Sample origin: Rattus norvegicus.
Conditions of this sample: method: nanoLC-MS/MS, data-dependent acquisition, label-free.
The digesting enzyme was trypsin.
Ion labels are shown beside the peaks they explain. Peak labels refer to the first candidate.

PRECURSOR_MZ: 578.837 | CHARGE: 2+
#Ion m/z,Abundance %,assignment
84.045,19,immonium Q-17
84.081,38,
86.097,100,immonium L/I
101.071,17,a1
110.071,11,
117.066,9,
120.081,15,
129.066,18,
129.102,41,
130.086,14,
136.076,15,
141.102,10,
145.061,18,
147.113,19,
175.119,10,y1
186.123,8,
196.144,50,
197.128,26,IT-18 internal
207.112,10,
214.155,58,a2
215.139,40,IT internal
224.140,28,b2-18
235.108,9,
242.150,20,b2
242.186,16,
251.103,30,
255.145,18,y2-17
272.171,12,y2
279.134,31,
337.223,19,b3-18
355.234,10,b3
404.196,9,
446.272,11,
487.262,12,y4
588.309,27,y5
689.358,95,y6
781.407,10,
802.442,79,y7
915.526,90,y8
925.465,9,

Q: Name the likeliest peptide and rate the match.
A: QIIITTSQPR - 0.99

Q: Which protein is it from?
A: Common salivary protein 1, isoform CRA_a (Csap1, A6HCN7), residues 104 to 113.

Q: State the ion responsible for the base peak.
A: The peak at m/z 86.097 is the ion immonium L/I, which here means the immonium ion of leucine or isoleucine.

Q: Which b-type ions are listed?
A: b2 and b3.